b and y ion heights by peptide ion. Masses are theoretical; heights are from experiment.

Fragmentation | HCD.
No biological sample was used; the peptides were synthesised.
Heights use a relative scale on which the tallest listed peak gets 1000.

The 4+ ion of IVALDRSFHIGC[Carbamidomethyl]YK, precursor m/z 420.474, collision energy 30
147.113 | 260 [y1] / 213.160 | 150 [b2] / 310.176 | 270 [y2] /
320.660 | 40 [y5^2+] / 389.189 | 160 [y6^2+] / 389.862 | 40 [y9^3+] /
465.899 | 80 [y11^3+] / 470.207 | 130 [y3] / 489.578 | 930 [y12^3+] /
522.601 | 360 [y13^3+] / 527.228 | 1000 [y4] / 584.290 | 120 [y9^2+] /
640.312 | 670 [y5] / 641.803 | 280 [y10^2+] / 698.346 | 680 [y11^2+] /
733.864 | 800 [y12^2+] / 777.371 | 100 [y6] / 902.509 | 20 [b8]

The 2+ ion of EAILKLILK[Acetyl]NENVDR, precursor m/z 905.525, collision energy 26
175.119 | 180 [y1] / 201.087 | 160 [b2] / 290.146 | 50 [y2] /
314.171 | 560 [b3] / 427.255 | 200 [b4] / 503.257 | 160 [y4] /
555.350 | 120 [b5] / 632.300 | 50 [y5] / 668.434 | 580 [b6] /
692.401 | 430 [y11^2+] / 746.343 | 370 [y6] / 748.943 | 350 [y12^2+] /
781.518 | 360 [b7] / 805.485 | 210 [y13^2+] / 841.004 | 150 [y14^2+] /
894.602 | 270 [b8] / 916.448 | 610 [y7] / 1029.532 | 880 [y8] /
1064.708 | 190 [b9] / 1142.616 | 1000 [y9] / 1255.700 | 930 [y10] /
1383.795 | 330 [y11] / 1496.880 | 60 [y12] / 1635.932 | 120 [b14]

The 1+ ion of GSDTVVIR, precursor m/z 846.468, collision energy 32
175.119 | 510 [y1] / 288.203 | 90 [y2] / 361.135 | 210 [b4] /
387.271 | 60 [y3] / 460.204 | 300 [b5] / 559.272 | 160 [b6] /
587.388 | 1000 [y5]

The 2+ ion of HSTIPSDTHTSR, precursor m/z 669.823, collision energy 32
175.119 | 30 [y1] / 225.098 | 390 [b2] / 326.146 | 100 [b3] /
439.230 | 90 [b4] / 450.712 | 50 [y8^2+] / 601.305 | 210 [y5] /
803.364 | 50 [y7] / 900.417 | 1000 [y8] / 1013.501 | 110 [y9] /
1114.549 | 380 [y10] / 1201.581 | 300 [y11]

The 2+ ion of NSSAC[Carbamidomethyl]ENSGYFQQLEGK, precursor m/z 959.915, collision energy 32
147.113 | 180 [y1] / 202.082 | 910 [b2] / 204.134 | 1000 [y2] /
289.114 | 150 [b3] / 333.177 | 670 [y3] / 360.151 | 200 [b4] /
446.261 | 760 [y4] / 520.182 | 80 [b5] / 574.320 | 570 [y5] /
649.225 | 120 [b6] / 702.378 | 500 [y6] / 780.343 | 40 [y13^2+] /
849.446 | 820 [y7] / 850.300 | 40 [b8] / 907.321 | 40 [b9] /
1012.510 | 300 [y8] / 1069.531 | 670 [y9] / 1156.563 | 610 [y10] /
1270.606 | 580 [y11] / 1345.511 | 30 [b12] / 1399.649 | 410 [y12] /
1559.679 | 400 [y13] / 1630.717 | 120 [y14] / 1717.749 | 60 [y15]

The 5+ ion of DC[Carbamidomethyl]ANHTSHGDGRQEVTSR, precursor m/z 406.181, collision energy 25
175.119 | 70 [y1] / 182.103 | 28 [y3^2+] / 262.151 | 268 [y2] /
276.065 | 155 [b2] / 363.199 | 676 [y3] / 414.538 | 296 [y11^3+] /
443.548 | 141 [y12^3+] / 462.267 | 99 [y4] / 466.749 | 535 [y8^2+] /
477.231 | 394 [y13^3+] / 522.543 | 113 [b14^3+] / 522.917 | 493 [y14^3+] /
524.263 | 225 [y9^2+] / 552.773 | 1000 [y10^2+] / 560.931 | 169 [y15^3+] /
621.303 | 85 [y11^2+] / 664.819 | 99 [y12^2+] / 715.343 | 56 [y13^2+]

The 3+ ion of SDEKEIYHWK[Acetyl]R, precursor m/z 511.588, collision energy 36
175.119 | 210 [y1] / 203.066 | 210 [b2] / 334.685 | 340 [y4^2+] /
345.224 | 310 [y2] / 416.217 | 160 [y5^2+] / 472.759 | 100 [y6^2+] /
531.304 | 1000 [y3] / 537.280 | 210 [y7^2+] / 589.246 | 110 [b5] /
601.327 | 230 [y8^2+] / 665.849 | 100 [y9^2+] / 668.363 | 620 [y4] /
702.330 | 80 [b6] / 831.426 | 510 [y5] / 944.510 | 240 [y6] /
1073.553 | 180 [y7]

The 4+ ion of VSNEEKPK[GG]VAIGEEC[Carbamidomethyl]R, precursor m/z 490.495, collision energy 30
175.119 | 70 [y1] / 187.108 | 130 [b2] / 301.151 | 20 [b3] /
325.632 | 30 [y5^2+] / 335.150 | 210 [y2] / 382.174 | 40 [y6^2+] /
399.547 | 10 [b10^3+] / 430.193 | 30 [b4] / 456.249 | 10 [b12^3+] /
464.192 | 380 [y3] / 513.764 | 20 [b8^2+] / 559.236 | 30 [b5] /
563.299 | 20 [b9^2+] / 588.296 | 10 [y9^2+] / 591.625 | 10 [y14^3+] /
593.235 | 180 [y4] / 598.817 | 40 [b10^2+] / 620.635 | 20 [y15^3+] /
636.822 | 130 [y10^2+] / 650.256 | 1000 [y5] / 687.331 | 10 [b6] /
700.869 | 40 [y11^2+] / 763.340 | 180 [y6] / 765.391 | 60 [y12^2+] /
829.912 | 80 [y13^2+] / 834.377 | 110 [y7] / 892.928 | 10 [b15^2+] /
933.446 | 30 [y8] / 1026.521 | 20 [b8] / 1196.627 | 10 [b10] /
1272.636 | 10 [y10]

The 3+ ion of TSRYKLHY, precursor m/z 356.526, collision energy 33
182.081 | 648 [y1] / 189.087 | 81 [b2] / 319.140 | 1000 [y2] /
345.188 | 189 [b3] / 375.219 | 54 [b6^2+] / 432.224 | 189 [y3] /
440.245 | 81 [y6^2+] / 443.748 | 297 [b7^2+] / 483.761 | 703 [y7^2+] /
508.251 | 27 [b4] / 560.319 | 81 [y4] / 636.346 | 216 [b5] /
723.382 | 27 [y5] / 749.430 | 108 [b6]